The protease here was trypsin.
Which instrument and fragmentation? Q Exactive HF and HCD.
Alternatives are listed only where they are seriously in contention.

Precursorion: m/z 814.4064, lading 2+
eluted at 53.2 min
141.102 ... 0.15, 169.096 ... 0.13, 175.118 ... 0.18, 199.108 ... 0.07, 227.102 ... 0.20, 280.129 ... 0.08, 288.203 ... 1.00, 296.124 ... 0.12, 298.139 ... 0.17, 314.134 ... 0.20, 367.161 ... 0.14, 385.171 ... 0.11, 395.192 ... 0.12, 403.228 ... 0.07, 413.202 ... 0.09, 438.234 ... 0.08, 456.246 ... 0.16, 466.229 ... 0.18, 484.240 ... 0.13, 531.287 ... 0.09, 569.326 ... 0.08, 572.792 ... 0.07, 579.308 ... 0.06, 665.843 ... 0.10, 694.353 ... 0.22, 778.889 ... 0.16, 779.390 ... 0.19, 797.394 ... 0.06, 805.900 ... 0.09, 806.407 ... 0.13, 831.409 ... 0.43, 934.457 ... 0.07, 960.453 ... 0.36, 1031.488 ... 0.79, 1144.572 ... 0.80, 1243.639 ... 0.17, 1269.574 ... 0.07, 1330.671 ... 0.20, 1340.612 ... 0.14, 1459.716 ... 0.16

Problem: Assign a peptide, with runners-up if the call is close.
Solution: APESVLAEHYQDLR
How sure: 0.99

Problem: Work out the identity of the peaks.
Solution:
mz,ion
288.203,y2
1144.572,y9
1031.488,y8
831.409,y6
960.453,y7
694.353,y5
1330.671,y11
227.102,int PE
314.134,int PES
779.390,b8-18
175.118,y1
466.229,b5-18
1243.639,y10
298.139,b3
778.889,y13^2
1459.716,y12
456.246,a5
141.102,a2
367.161,b4-18
1340.612,b12
806.407,precursor-17^2 13C
169.096,b2
484.240,b5
296.124,int PES-18
385.171,b4
665.843,y11^2
413.202,int PESV
531.287,y4
805.900,precursor-17^2
280.129,b3-18
934.457,b9
572.792,y9^2
403.228,y3
199.108,int PE-28
797.394,b8
579.308,b6-18

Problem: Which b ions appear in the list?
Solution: b2, b3, b4, b5, b8, b9 and b12.

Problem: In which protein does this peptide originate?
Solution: Nucleoside diphosphate kinase, mitochondrial (NME4, O00746), residues 76 to 89.